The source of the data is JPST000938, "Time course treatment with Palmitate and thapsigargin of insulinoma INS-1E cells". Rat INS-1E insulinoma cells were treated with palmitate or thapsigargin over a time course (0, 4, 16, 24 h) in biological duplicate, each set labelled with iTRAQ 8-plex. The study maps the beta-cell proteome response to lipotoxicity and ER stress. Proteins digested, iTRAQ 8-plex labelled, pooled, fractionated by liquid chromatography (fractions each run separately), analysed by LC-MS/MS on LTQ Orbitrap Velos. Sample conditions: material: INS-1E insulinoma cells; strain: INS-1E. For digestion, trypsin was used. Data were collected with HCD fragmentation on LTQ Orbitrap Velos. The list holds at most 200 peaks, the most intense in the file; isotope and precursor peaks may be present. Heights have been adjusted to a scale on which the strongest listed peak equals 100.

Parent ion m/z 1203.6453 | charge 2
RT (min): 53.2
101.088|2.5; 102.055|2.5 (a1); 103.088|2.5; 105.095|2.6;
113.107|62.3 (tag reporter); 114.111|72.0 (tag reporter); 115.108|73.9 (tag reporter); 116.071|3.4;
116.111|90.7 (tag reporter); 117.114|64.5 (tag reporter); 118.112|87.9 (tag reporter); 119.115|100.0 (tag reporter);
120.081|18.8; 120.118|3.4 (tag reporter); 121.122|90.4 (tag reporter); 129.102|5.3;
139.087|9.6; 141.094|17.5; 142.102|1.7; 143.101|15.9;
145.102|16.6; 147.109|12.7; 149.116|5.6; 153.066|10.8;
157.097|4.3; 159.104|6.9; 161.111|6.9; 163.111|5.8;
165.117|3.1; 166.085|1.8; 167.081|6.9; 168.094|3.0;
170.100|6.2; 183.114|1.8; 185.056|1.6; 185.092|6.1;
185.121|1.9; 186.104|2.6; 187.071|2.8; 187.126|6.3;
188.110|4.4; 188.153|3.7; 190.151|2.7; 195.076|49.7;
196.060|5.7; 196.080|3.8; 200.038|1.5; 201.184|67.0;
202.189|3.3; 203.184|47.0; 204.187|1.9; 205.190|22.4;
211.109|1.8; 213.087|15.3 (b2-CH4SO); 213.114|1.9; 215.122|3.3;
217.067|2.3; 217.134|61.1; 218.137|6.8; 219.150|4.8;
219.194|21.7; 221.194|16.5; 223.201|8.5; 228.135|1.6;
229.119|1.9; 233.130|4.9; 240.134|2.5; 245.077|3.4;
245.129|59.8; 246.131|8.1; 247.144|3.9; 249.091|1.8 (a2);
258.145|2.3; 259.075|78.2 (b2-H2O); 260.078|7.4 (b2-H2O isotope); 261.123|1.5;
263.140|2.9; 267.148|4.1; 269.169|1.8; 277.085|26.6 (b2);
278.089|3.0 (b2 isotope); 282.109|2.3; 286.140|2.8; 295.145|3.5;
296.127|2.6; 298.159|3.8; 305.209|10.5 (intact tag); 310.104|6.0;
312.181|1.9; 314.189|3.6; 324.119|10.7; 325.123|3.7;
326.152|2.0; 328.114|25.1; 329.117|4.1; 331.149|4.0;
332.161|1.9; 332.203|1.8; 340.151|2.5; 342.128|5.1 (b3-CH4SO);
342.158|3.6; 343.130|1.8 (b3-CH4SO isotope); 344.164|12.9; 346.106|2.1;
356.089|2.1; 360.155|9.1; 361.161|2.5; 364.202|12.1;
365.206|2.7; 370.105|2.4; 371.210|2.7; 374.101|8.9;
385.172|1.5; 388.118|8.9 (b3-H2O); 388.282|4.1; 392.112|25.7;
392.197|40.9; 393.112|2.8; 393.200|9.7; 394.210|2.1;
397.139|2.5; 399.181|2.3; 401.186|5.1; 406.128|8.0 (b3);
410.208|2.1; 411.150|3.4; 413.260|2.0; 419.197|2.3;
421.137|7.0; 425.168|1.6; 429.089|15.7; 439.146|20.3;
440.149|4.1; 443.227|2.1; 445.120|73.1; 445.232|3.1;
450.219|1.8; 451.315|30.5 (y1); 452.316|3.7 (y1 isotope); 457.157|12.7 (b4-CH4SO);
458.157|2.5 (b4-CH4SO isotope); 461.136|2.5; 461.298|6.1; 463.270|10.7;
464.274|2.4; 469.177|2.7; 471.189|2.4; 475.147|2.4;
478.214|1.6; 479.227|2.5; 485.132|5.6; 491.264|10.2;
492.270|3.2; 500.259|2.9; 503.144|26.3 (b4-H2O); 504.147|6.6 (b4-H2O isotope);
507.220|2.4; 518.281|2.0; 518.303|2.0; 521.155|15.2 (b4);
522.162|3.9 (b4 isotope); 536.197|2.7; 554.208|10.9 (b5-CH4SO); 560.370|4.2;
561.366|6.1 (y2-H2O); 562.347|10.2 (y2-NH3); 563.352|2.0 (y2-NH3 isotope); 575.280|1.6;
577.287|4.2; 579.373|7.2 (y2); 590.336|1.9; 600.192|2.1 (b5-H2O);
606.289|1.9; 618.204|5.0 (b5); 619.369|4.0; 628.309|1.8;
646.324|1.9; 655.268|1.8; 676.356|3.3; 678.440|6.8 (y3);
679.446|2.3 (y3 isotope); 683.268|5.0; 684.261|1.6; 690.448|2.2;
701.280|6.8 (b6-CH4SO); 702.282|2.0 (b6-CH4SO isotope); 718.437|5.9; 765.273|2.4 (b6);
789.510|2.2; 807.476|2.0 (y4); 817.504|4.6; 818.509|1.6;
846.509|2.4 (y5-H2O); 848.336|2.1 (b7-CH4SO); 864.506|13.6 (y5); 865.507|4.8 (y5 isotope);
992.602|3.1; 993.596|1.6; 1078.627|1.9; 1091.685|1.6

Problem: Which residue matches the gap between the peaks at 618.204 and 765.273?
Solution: A gap of 147.069 fits phenylalanine (F), residue mass 147.068.

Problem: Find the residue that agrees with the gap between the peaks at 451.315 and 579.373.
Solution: With a residue mass of 128.059, glutamine (Q) matches the gap of 128.058.

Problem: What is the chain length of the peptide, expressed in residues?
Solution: Number of residues: 15.

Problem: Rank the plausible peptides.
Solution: (+42.01)-SM(+15.99)EDPFFVVK(+304.21)GEVQK(+304.21)
ID confidence: 0.99

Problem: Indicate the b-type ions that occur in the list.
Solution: b2, b3, b4, b5 and b6.

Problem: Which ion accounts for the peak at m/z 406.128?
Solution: You are looking at b3 at m/z 406.128, which corresponds to the first 3 residues (SME), charge 1+.

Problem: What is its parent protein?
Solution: Syntaxin-6 (Stx6, Q63635, Rattus norvegicus), residues 2 to 16.